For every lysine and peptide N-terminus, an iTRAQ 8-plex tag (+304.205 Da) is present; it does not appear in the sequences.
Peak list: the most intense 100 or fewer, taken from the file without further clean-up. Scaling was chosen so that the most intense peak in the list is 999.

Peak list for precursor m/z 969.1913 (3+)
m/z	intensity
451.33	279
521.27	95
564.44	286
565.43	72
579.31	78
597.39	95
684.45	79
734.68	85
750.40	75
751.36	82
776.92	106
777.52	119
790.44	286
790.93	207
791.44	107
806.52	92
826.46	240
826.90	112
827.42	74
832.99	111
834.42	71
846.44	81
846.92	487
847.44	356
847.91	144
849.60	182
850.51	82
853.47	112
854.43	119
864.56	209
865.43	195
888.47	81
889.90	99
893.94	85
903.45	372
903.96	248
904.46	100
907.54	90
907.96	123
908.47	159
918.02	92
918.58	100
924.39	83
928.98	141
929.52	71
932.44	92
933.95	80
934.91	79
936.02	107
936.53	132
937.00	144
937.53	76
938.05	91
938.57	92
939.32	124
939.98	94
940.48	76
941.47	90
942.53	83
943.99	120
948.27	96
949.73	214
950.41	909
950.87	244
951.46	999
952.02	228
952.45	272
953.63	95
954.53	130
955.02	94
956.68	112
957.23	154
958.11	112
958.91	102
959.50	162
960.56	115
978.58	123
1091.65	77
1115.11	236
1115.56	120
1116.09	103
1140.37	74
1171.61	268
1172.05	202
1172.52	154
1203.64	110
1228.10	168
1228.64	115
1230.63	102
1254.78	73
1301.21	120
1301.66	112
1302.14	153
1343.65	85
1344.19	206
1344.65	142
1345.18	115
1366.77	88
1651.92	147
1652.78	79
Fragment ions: 451.33 y1 +K, 564.44 y2 +I, 734.68 y4 +GL, 849.60 y5 +D, 978.58 y6 +E, 1091.65 y7 +L, 1254.78 y8 +Y, 1203.64 b8, 1366.77 b9 +Y, 776.92 b11(2+) +AD, 1651.92 b12 +V, 826.46 b12(2+), 907.96 b13(2+) +Y, 1115.11 b17(2+), 1171.61 b18(2+) +L, 1228.10 b19(2+) +I, 847.44 a5, 565.43 y2 M+1, 850.51 y5 M+1, 1652.78 b12 M+1
Best match: IINDDQSLYADVYLEDGLIK, 90%
Modified residues: only the fixed ones
Calculated mass: 2904.5582 Da
Intensity explained: 21%
Bond coverage: 11 of 19
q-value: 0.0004
From protein: Dihydropyrimidinase-related protein 1 (CRMP1, Q14194)
Organism: Homo sapiens
Measured neutral mass: 2904.552 Da
Order taken from the database: I1-L8, A10-D11

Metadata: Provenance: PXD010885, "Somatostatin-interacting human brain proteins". The sample was sourced from Homo sapiens. Conditions of this sample: material: brain frontal lobe extract; clinical group: non-dementia postmortem; extract: streptavidin affinity capture eluate with biotinylated somatostatin peptide baits; mixed baits: SST28, SST14, SST14Δ7–10 control. The proteins had been digested by trypsin. Fragmentation was carried out by CID, with Orbitrap Fusion ETD as the instrument. The fragment scans are low resolution (about ±0.5 m/z).